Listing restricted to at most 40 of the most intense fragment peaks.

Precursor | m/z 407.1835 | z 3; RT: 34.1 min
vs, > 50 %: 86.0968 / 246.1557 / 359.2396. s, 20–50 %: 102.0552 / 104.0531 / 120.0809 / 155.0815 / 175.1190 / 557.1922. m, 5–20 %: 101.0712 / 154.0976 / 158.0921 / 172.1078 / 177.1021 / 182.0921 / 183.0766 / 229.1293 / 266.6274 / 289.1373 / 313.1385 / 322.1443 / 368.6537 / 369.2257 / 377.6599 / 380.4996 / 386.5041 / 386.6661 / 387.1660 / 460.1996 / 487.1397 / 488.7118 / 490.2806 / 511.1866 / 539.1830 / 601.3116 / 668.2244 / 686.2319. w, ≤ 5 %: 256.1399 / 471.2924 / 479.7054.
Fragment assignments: y1 (175.1190), y2 (246.1557), y3 (359.2396), y4 (490.2806), y5++ (322.1443), y6++ (386.6661), y7++ (460.1996), y1-NH3 (158.0921), y2-NH3 (229.1293), y5-H2O++ (313.1385), y6-H2O++ (377.6599), b2-H2O (182.0921), b2-NH3 (183.0766), a1 (101.0712), a2 (172.1078), immonium L/I (86.0968), immonium E (102.0552), immonium M (104.0531), immonium F (120.0809)
Peptide: QATFEEMIAR plus an aluminium ion in place of three protons (+23.958 Da), site not determined, probability 0.90
Observed mass: 1218.529 Da

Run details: Sample conditions: method: data-dependent acquisition. Proteins were digested with trypsin. Fragmentation type: HCD.